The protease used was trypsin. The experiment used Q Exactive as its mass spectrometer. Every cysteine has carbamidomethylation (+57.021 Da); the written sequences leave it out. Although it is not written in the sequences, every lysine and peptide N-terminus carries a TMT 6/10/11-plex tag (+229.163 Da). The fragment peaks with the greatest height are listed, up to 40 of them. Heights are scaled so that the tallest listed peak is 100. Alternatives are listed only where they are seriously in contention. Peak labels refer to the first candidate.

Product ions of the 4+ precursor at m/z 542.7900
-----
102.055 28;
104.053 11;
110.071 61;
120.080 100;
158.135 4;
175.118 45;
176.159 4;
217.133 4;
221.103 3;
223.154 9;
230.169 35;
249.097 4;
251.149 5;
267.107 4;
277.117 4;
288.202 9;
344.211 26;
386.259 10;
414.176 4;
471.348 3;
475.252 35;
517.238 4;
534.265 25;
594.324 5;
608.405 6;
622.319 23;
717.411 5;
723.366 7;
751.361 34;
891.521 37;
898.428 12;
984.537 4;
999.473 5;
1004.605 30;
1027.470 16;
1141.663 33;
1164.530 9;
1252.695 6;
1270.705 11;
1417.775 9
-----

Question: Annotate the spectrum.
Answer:
175.118,y_1
534.265,y_4
891.521,y_5
1004.605,y_6
1141.663,y_7
1270.705,y_8
1417.775,y_9
344.211,b_1
475.252,b_2
622.319,b_3
751.361,b_4
898.428,b_5
1027.470,b_6
1164.530,b_7
517.238,y_4-NH3
1252.695,y_8-H2O
594.324,a_3
723.366,a_4
999.473,a_6
223.154,internal HI-CO
249.097,internal EH-H2O
251.149,internal HI
267.107,internal EH
277.117,internal FE
414.176,internal FEH
471.348,internal IK
608.405,internal HIK
717.411,internal KPFD
102.055,imm. E
104.053,imm. M
110.071,imm. H
120.080,imm. F
230.169,tag ion

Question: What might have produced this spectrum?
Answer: NMFEFEHIKPFDR
Probability correct: 0.99
Alternative assignments: none